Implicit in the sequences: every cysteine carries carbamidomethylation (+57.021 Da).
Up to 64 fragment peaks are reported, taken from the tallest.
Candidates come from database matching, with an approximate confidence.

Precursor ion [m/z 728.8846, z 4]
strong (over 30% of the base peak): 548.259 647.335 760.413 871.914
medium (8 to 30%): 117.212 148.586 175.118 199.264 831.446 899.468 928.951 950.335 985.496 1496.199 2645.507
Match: DIVDSIKGELSGHFEDLLLAIVNCVR
Conf.: 0.60
Measured neutral mass: 2911.509 Da
Fragment assignments: 871.914: b16++, 647.335: y5+, 548.259: y4+, 760.413: y6+, 831.446: y7+, 175.118: y1+

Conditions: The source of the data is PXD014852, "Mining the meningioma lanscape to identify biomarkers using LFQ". The analysed material came from Homo sapiens. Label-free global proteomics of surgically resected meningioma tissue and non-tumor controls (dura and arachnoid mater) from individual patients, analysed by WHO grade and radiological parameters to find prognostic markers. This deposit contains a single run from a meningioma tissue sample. Sample conditions: material: brain tumor tissue; clinical group: meningioma. The peptides come from proteins digested with trypsin. MS2 spectra: HCD, acquired on Q Exactive.